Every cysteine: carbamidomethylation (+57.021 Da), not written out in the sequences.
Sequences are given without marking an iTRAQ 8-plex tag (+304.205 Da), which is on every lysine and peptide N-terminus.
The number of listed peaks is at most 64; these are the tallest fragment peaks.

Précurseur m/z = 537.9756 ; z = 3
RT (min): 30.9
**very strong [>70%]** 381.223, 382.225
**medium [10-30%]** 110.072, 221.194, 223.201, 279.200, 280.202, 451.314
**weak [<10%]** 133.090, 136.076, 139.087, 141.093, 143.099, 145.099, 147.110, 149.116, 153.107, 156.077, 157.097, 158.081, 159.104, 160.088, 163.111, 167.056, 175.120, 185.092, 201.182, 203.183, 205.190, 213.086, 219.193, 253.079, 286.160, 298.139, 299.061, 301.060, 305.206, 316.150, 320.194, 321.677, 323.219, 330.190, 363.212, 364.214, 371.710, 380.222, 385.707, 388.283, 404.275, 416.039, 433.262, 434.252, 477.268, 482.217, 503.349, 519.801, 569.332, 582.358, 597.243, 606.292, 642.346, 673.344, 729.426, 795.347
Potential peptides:
1. EHAQIFMK 90%
Calculated mass: 1610.9064 Da; Precursor error: -0.9 ppm; Matched intensity: 11%; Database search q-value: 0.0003; Precursor neutral mass: 1610.905 Da
Peaks accounted for:
110.072,immonium H
286.160,b2^2+
321.677,b3^2+
385.707,b4^2+
434.252,b1
451.314,y1
477.268,y5-17^2+
582.358,y2
642.346,b3
729.426,y3

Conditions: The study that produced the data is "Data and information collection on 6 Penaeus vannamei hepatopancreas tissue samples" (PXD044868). The material is from Penaeus vannamei. Recorded for this sample: material: hepatopancreas; treatment: white spot syndrome virus infection; time: 12 h post infection. enzyme=trypsin. The mass spectrometer was Q Exactive HF.